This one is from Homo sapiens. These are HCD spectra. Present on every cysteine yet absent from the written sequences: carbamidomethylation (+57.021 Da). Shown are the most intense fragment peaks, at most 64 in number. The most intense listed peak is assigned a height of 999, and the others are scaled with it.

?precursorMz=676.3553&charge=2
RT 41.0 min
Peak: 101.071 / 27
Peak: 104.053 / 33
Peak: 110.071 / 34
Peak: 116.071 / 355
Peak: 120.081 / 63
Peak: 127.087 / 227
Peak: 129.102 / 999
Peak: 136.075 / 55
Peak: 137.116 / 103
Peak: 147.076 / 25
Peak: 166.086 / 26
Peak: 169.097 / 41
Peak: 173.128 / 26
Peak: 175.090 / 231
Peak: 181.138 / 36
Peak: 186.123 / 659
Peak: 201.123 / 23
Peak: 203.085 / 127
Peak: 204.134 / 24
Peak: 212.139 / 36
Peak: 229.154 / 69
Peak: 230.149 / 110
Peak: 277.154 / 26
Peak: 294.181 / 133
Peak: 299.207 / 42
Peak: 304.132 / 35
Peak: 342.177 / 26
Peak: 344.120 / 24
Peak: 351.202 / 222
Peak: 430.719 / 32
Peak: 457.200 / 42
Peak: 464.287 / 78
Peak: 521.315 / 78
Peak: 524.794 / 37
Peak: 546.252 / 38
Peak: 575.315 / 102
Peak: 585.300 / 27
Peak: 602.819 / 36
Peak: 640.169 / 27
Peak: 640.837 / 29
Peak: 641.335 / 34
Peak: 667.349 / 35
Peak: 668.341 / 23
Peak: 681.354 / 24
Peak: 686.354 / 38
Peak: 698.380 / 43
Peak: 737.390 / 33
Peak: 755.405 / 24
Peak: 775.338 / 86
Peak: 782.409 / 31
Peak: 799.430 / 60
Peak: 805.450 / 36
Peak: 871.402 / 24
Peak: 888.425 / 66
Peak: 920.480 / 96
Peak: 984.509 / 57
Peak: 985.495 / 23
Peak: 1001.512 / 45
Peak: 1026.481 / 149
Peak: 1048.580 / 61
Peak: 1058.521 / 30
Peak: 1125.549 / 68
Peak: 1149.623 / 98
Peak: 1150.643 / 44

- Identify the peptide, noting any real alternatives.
  AMTKDNNLLGKF
How sure: 0.99

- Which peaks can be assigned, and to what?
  [(104.05, "immonium M"), (120.08, "immonium F"), (166.09, "y1"), (175.09, "a2"), (203.09, "b2"), (277.15, "y2-NH3"), (294.18, "y2"), (299.21, "int(LGK)"), (304.13, "b3"), (342.18, "int(NNL)"), (344.12, "int(DNN)"), (351.20, "y3"), (457.20, "int(DNNL)"), (464.29, "y4"), (524.79, "y9^2+"), (575.32, "y10^2+"), (585.30, "b11-NH3^2+"), (640.84, "y11^2+"), (641.34, "y11^2+ M+1"), (667.35, "precursor-H2O^2+"), (775.34, "b7"), (805.45, "y7"), (871.40, "b8-NH3"), (888.43, "b8"), (920.48, "y8"), (1001.51, "b9"), (1048.58, "y9"), (1058.52, "b10"), (1149.62, "y10")]